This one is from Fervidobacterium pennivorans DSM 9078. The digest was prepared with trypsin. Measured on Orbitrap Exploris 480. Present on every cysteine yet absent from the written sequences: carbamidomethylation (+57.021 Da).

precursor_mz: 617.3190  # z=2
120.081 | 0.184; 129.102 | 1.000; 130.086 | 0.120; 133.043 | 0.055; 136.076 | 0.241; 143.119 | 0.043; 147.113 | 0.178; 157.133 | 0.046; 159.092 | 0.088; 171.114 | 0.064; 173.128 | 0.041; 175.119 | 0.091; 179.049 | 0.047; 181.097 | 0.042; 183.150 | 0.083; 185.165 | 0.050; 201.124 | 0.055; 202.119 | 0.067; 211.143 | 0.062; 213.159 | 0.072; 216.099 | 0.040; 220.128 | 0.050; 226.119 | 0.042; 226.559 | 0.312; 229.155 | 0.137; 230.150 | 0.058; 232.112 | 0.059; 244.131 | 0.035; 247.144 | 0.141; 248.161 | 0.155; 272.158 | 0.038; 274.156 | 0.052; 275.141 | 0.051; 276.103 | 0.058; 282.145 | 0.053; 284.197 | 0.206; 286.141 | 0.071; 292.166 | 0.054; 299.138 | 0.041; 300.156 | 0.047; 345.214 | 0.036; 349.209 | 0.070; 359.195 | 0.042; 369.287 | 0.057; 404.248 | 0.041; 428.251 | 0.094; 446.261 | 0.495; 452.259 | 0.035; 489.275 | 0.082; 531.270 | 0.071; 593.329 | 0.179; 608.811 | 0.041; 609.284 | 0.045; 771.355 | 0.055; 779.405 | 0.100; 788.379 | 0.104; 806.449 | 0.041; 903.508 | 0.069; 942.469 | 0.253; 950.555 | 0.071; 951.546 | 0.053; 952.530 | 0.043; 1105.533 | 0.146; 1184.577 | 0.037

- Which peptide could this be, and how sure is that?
    KYYWFPTTK (confident)

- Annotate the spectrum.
  120.081 Imm-F, 129.102 y1-H2O, 130.086 y1-NH3, 136.076 Imm-Y, 147.113 y1, 159.092 Imm-W, 230.150 y2-H2O, 248.161 y2, 274.156 b2-H2O, 275.141 b2-NH3, 282.145 PTT-H2O internal, 292.166 b2, 300.156 PTT internal, 349.209 y3, 428.251 y4-H2O, 446.261 y4, 593.329 y5, 608.811 parent-NH3++, 771.355 b5-NH3, 779.405 y6, 788.379 b5, 942.469 y7, 1105.533 y8

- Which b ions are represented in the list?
  b2 and b5.

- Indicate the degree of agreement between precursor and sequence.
  Calc. m/z 617.3188, error +0.4 ppm.